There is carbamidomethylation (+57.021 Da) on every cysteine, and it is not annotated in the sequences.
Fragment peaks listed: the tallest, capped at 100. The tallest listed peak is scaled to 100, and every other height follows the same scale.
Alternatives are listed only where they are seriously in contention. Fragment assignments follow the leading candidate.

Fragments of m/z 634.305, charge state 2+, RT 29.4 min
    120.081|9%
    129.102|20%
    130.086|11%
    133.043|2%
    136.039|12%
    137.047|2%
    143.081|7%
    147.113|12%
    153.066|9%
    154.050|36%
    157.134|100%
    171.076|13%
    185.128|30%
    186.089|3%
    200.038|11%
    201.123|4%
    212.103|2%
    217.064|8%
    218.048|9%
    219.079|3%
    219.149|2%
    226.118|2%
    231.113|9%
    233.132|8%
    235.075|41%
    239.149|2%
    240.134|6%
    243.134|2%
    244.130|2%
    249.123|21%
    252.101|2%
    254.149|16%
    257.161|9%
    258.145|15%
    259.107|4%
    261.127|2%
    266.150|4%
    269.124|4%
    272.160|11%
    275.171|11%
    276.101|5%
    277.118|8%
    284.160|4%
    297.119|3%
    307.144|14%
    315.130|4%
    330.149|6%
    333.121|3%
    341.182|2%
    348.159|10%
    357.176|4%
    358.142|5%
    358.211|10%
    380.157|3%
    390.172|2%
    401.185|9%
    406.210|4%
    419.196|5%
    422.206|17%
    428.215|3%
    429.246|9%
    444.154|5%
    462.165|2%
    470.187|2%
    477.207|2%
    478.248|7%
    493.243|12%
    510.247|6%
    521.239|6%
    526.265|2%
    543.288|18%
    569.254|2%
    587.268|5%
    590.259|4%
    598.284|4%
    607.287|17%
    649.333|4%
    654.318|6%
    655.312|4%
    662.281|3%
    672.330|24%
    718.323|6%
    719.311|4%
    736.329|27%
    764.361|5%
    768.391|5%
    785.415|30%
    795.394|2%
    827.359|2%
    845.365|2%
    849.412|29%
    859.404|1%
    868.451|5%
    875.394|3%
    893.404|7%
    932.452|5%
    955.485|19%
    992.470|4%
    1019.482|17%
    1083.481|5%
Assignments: {"y1": 147.113, "y2": 275.171, "y3": 422.206, "y4": 493.243, "y5": 607.287, "y6": 736.329, "y7": 849.412, "y9": 1083.481, "b2": 185.128, "b3": 272.160, "b4": 419.196, "y1-H2O": 129.102, "y1-NH3": 130.086, "y2-H2O": 257.161, "y2-NH3": 258.145, "y4-CH4SO": 429.246, "y5-CH4SO": 543.288, "y5-NH3": 590.259, "y6-CH4SO": 672.330, "y6-H2O": 718.323, "y7-CH4SO": 785.415, "y8-CH4SO": 932.452, "y9-CH4SO": 1019.482, "b3-H2O": 254.149, "b4-H2O": 401.185, "a2": 157.134, "internal-ENA-H2O": 297.119, "internal-ENA": 315.130, "internal-ISM(+15.99)-H2O": 330.149, "internal-NAM(+15.99)": 333.121, "internal-ISM(+15.99)": 348.159, "internal-IEN": 357.176, "internal-M(+15.99)IE": 390.172, "internal-IENA": 428.215, "internal-ENAM(+15.99)": 462.165}
First choice: AISM(+15.99)IENAM(+15.99)QK
Estimated probability: 0.99
Also possible: none close
Modified residues: oxidation on M4 and oxidation on M9
Chemical formula: C51H90N14O19S2
Bond coverage: 9 of 10
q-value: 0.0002
From protein: Lipoprotein, putative (TDE_1072, Q73NT0)
Observed mass: 1266.595 Da

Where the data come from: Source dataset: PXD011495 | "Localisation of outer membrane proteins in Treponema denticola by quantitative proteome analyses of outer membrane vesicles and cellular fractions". Taxonomy: Treponema denticola ATCC 35405. Peptides were generated by digestion with trypsin. The data come from Q Exactive.